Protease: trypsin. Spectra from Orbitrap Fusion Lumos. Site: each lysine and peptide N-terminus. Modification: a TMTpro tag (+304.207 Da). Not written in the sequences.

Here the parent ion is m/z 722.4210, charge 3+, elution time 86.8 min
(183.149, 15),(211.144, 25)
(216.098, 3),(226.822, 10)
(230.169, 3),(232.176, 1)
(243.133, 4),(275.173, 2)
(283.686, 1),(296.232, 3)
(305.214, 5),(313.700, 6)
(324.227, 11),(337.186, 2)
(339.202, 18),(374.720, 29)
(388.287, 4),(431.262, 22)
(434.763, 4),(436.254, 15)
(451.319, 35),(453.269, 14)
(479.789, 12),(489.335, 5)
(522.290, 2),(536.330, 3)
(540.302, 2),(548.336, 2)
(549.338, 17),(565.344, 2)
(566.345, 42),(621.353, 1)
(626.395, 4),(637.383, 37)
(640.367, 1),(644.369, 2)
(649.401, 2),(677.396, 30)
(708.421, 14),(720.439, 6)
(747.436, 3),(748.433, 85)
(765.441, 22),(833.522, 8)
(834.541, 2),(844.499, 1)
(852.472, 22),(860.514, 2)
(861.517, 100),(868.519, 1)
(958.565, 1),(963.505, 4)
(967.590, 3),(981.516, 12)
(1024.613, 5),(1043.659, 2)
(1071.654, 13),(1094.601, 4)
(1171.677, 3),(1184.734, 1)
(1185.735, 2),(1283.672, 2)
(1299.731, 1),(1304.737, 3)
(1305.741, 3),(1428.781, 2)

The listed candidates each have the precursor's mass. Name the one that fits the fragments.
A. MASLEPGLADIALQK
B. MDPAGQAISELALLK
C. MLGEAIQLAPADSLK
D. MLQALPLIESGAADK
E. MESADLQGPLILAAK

D
The number of matched b and y ions is 2 for A, 2 for B, 3 for C, 17 for D and 2 for E.

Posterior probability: 0.99
Peaks accounted for: 183.149 internal-LP-CO; 211.144 internal-LP; 216.098 internal-SGA; 243.133 internal-IE; 305.214 whole tag; 324.227 internal-LPL; 436.254 b1; 451.319 y1; 453.269 internal-PLIE; 540.302 internal-PLIES; 548.336 y2-H2O; 549.338 b2; 566.345 y2; 637.383 y3; 649.401 a3; 677.396 b3; 708.421 y4; 720.439 a4; 747.436 y5-H2O; 748.433 b4; 765.441 y5; 833.522 a5; 852.472 y6; 861.517 b5; 958.565 b6; 963.505 y7-H2O; 981.516 y7; 1043.659 a7; 1071.654 b7; 1094.601 y8; 1184.734 b8; 1185.735 b8 M+1; 1304.737 y10; 1305.741 y10 M+1